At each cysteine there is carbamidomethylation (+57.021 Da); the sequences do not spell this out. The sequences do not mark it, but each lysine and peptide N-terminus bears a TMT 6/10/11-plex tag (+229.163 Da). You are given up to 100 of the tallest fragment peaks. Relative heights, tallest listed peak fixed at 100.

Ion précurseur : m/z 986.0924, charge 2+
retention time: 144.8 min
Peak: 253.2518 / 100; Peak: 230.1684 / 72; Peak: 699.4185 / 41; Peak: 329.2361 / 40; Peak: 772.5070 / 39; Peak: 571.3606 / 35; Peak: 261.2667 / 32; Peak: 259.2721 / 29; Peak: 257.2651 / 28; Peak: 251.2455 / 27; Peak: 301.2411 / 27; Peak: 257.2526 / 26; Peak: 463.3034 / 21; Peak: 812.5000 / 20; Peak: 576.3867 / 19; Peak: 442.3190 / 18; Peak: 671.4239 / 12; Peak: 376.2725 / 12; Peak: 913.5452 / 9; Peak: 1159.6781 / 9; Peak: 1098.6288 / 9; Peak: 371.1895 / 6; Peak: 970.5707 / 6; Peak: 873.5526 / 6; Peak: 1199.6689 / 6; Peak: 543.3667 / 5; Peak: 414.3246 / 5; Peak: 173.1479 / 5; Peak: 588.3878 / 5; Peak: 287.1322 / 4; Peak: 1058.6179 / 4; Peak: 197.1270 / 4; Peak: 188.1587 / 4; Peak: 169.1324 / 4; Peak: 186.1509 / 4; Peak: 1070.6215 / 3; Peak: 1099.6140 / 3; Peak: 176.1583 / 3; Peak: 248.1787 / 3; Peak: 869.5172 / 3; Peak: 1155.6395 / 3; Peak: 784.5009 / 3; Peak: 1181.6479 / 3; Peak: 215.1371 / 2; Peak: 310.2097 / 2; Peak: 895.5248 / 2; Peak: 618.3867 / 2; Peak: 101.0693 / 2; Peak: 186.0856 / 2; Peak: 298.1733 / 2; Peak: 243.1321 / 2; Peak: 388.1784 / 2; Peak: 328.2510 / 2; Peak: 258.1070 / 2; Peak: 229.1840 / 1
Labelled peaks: y1 376.2725 | y2 463.3034 | y3 576.3867 | y5 772.5070 | y6 873.5526 | y9 1159.6781 | b1 329.2361 | b2 442.3190 | b3 571.3606 | b4 699.4185 | b5 812.5000 | b6 913.5452 | b7 970.5707 | b8 1098.6288 | b9 1199.6689 | a1 301.2411 | a2 414.3246 | a3 543.3667 | a4 671.4239 | a5 784.5009 | internal PV-CO 169.1324 | internal GQ 186.0856 | internal PV 197.1270 | internal LT 215.1371 | internal LE 243.1321 | internal EQ 258.1070 | internal TGQ 287.1322 | internal TPV 298.1733 | internal PVL 310.2097 | internal LEQ 371.1895 | internal TGQT 388.1784 | Imm-Q 101.0693 | whole tag 230.1684
ID: VLEQLTGQTPVLSK
Assignment confidence: 99%
Modified residues: only the fixed ones
Chemical formula: C83[13C]8H157N19[15N]2O26
Calculated mass: 1970.1818 Da
Mass error: -5.8 ppm
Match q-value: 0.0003
Protein: Large subunit ribosomal protein L11e (MGAL_10B041348, A0A8B6DFD0)
Location: 38-51
Organism: Mytilus galloprovincialis

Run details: Taxon: Mytilus galloprovincialis. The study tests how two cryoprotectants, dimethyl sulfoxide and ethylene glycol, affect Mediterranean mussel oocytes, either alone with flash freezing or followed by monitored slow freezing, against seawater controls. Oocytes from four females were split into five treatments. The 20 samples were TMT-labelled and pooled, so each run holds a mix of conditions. Experimental condition: material: oocytes; multiplexed conditions: seawater control, DMSO 1.5 M, ethylene glycol 1.5 M, each cryoprotectant with flash freezing or monitored slow freezing; fraction: 7. Cleavage enzyme: trypsin. Spectra from LTQ Orbitrap Elite.